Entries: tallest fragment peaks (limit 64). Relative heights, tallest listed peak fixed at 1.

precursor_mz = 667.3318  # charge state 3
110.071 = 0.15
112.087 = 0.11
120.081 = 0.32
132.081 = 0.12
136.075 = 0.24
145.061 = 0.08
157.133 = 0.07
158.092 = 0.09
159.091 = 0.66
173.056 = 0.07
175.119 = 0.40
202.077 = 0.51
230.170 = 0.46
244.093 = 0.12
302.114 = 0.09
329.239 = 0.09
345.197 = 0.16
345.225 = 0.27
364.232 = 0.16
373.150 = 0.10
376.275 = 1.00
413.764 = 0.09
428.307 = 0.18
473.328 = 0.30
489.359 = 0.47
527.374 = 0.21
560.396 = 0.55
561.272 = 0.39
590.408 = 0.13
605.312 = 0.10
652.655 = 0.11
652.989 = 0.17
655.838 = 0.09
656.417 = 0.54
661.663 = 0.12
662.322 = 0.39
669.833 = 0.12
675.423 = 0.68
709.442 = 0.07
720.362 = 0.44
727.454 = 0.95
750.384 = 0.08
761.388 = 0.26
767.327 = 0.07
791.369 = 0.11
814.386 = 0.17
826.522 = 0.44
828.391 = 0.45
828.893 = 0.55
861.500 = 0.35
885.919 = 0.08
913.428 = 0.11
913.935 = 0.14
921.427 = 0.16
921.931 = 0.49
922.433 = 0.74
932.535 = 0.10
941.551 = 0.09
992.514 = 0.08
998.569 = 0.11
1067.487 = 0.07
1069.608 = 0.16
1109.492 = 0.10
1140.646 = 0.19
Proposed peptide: (+229.16)-DTDTVIAIEEMGEIGR + a sodium ion in place of a proton (+21.982 Da) (site open) (40%); alternatively another sequence or form (60%)
Precursor neutral mass: 1998.974 Da
Ion assignments: 828.893 [y15^2 iso1] | 230.170 [whole tag] | 828.391 [y15^2] | 720.362 [y13^2] | 175.119 [y1] | 662.322 [b4] | 561.272 [b3] | 345.225 [y3] | 761.388 [b5] | 345.197 [b1] | 669.833 [y12^2] | 112.087 [R-NH3 immonium] | 791.369 [y7] | 1109.492 [y10-NH3] | 158.092 [y1-NH3]

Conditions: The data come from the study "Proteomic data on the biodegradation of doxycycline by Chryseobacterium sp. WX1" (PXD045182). The sample originates from Chryseobacterium sp. P567. Conditions of this sample: strain: WX1; material: cells; time: 24 h; medium: doxycycline degradation medium. Proteolysis: trypsin. Spectra were recorded on Orbitrap Exploris 480 using HCD fragmentation.